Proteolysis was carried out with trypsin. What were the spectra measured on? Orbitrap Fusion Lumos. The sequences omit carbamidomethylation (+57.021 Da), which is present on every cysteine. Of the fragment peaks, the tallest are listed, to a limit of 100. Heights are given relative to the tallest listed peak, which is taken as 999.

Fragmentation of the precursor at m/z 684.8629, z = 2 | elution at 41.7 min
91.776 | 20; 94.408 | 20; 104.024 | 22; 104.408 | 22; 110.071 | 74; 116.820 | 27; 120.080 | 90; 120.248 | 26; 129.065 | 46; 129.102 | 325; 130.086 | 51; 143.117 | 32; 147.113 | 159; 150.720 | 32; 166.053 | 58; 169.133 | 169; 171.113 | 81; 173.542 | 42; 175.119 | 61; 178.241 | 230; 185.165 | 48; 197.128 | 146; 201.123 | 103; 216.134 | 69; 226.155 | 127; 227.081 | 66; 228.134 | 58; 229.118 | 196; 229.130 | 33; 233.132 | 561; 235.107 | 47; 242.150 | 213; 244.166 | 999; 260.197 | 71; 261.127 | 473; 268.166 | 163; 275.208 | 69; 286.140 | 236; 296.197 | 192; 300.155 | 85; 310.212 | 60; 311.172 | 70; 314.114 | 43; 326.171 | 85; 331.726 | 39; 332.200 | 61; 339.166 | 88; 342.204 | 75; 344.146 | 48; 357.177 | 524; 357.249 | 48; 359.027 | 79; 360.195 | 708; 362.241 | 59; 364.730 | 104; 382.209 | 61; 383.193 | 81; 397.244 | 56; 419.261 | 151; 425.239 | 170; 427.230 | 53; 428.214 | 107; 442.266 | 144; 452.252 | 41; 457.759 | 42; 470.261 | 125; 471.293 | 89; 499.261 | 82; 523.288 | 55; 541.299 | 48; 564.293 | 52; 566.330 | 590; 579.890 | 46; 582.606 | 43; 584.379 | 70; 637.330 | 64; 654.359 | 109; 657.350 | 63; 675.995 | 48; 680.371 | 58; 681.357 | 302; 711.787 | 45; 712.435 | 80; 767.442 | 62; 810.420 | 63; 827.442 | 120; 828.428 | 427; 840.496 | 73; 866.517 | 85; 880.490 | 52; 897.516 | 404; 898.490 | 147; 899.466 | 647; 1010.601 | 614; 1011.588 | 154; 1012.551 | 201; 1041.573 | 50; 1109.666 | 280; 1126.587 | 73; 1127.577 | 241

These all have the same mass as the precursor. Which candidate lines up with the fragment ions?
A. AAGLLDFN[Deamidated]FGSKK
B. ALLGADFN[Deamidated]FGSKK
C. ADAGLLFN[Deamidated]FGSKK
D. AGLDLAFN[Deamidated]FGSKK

Candidate D, AGLDLAFN[Deamidated]FGSKK.

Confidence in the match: very strong
Peak assignments: {"y1": 147.113, "y2": 275.208, "y3": 362.241, "y4": 419.261, "y5": 566.330, "y6": 681.357, "y7": 828.428, "y8": 899.466, "y9": 1012.551, "y10": 1127.577, "y10^2": 564.293, "b2": 129.065, "b3": 242.150, "b4": 357.177, "b5": 470.261, "b6": 541.299, "y1-18": 129.102, "y1-17": 130.086, "y7-18": 810.420, "b4-18": 339.166, "b5-18": 452.252, "b6-18": 523.288, "a5": 442.266, "int GLD": 286.140, "int DLA": 300.155, "int LAF": 332.200, "int LDL": 342.204, "F immonium": 120.080}